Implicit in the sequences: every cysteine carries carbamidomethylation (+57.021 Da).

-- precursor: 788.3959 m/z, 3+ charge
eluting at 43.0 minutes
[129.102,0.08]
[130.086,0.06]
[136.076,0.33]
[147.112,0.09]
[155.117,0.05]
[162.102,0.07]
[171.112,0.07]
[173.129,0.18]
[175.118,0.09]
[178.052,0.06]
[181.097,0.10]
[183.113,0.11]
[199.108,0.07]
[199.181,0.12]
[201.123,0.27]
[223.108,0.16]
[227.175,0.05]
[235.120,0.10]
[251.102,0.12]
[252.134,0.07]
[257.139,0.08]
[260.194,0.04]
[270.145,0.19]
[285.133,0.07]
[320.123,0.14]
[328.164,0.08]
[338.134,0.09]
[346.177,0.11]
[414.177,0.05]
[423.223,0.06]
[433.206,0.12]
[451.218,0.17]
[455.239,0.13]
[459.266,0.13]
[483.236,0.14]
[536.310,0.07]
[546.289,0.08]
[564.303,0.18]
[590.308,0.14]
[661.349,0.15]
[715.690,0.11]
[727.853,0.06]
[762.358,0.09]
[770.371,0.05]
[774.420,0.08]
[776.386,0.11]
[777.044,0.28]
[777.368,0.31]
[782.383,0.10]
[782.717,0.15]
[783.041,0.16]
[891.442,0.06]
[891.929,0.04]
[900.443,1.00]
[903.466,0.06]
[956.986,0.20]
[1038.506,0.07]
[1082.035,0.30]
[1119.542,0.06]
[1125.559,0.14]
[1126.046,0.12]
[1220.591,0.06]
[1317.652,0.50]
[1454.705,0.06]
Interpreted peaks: Imm-Y = 136.076, internal-PT-CO = 171.112, a2 = 173.129, y1 = 175.118, internal-PT-H2O = 181.097, b2-H2O = 183.113, internal-PT = 199.108, b2 = 201.123, internal-SY-CO = 223.108, internal-HP = 235.120, internal-SY = 251.102, internal-FH-CO = 257.139, b3-H2O = 270.145, internal-FH = 285.133, internal-SSY-H2O = 320.123, internal-PTF-H2O = 328.164, internal-SSY = 338.134, internal-PTF = 346.177, a4 = 423.223, b4-H2O = 433.206, b4 = 451.218, y4 = 459.266, internal-PTFH = 483.236, a5 = 536.310, b5-H2O = 546.289, b5 = 564.303, y5 = 590.308, b6 = 661.349, y13²⁺ = 727.853, y7 = 774.420, p-H2O³⁺ = 782.383, p-NH3³⁺ = 782.717, y16-H2O²⁺ = 891.442, y16-NH3²⁺ = 891.929, y16²⁺ = 900.443, y8 = 903.466, y17²⁺ = 956.986, b19²⁺ = 1038.506, y19²⁺ = 1082.035, y10 = 1119.542, y20²⁺ = 1125.559, y11 = 1220.591, y12 = 1317.652, y13 = 1454.705
Possible sequences:
- LSSYLPTFHPTSEELAMGNIR	0.99
PTMs: none; Matched intensity: 76%; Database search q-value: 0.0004; Protein: Small COPII coat GTPase SAR1A (sarA, Q559R0); Residues: 45-65; Order not shown by the fragments: S3-Y4, T7-F8, S12-E13, L15-A16, G18-N19

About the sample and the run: The sample comes from Dictyostelium discoideum. Experimental condition: strain: AX3; genotype: wild type; treatment: immunoprecipitation with anti-O-Ser-fucose antibody; extract: anti-FOS immunoprecipitate. Enzyme used for proteolysis: trypsin. Instrument: Q Exactive Plus, HCD.